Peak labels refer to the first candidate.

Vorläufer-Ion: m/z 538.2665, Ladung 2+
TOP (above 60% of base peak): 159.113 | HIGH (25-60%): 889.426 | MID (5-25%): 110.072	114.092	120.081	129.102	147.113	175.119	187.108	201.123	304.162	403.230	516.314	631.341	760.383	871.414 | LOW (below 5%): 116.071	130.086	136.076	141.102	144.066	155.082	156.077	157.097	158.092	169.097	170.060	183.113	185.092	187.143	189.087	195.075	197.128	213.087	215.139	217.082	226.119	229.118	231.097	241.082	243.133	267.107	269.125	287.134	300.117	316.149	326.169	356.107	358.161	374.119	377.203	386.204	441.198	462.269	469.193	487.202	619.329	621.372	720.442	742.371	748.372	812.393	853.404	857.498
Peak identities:
- y1 +R, 175.119
- y2 +E, 304.162
- y3 +V, 403.230
- y4 +I, 516.314
- y5 +D, 631.341
- y6 +E, 760.383
- y7 +E, 889.426
- b2 +SV, 187.108
- b3 +E, 316.149
- y1-NH3, 158.092
- y2-NH3, 287.134
- y3-NH3, 386.204
- y6-H2O, 742.371
- y7-H2O, 871.414
- b2-H2O, 169.097
- a2, 159.113
- int. VE-CO, 201.123
- int. VE, 229.118
- int. EED-H2O, 356.107
- int. VEE, 358.161
- int. EED, 374.119
- int. EEDI, 487.202
Interpretation: SVEEDIVER (99%)
Molecular formula: C44H74N12O19
Monoisotopic mass: 1074.5193 Da
Explained intensity: 72%
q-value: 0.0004

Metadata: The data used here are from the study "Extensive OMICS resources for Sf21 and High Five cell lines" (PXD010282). Species in the dataset: Spodoptera frugiperda and Trichoplusia ni. Sample conditions: strain: Sf21; material: cells; extract: tryptic peptides, high pH reversed-phase prefractionated; method: MaxQuant Andromeda peak list, HCD FTMS. The proteins had been digested by trypsin. The software merged each recognised isotope cluster into one peak at charge 1.